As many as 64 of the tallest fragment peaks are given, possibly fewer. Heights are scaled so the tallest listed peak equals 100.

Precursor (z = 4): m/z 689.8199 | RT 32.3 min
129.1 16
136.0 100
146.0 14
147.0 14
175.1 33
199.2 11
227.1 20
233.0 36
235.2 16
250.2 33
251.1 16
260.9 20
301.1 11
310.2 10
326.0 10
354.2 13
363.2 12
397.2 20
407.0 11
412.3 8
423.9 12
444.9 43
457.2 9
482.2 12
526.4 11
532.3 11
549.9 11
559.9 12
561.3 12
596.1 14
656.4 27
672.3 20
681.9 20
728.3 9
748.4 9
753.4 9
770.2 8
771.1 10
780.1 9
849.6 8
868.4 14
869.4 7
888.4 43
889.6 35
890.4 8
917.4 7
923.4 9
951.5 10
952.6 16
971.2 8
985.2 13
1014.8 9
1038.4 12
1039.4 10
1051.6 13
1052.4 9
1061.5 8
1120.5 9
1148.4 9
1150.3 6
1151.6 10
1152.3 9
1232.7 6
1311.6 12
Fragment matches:
147.0 y1 +K
310.2 y2 +Y
888.4 y7
444.9 y7^2
1051.6 y8 +Y
526.4 y8^2
1311.6 y10 +PY
656.4 y10^2
770.2 y12^2 +PM
951.5 y15^2 +PHQ
1061.5 y17^2 +GY
129.1 y1-18
1038.4 b17-18^2
250.2 a2
136.0 imm. Y
1052.4 y8+i
First choice: NYQNDGYPHQPMPYYPQQKPYK
Probability correct: 90%
PTMs: none | Matched intensity: 37% | Backbone bonds with an ion: 8 of 21 | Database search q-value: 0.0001 | From protein: Maternal B9.15 protein (P40745) | Position in protein: 188-209 | Taxon: Xenopus laevis | Order taken from the database: N1-D5, G6-Y7, P8-Q10, P11-M12, P13-Y14, P16-P20

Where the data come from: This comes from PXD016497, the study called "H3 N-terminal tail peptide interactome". The sample analysed here came from Xenopus laevis. Sample conditions: material: egg extract; extract: biotinylated H3.3 N-terminal tail peptide pull-down, streptavidin beads. Protein cleavage by trypsin. Tandem mass spectra were obtained on Orbitrap Fusion by means of HCD fragmentation. Fragment m/z values are accurate only to about 0.5.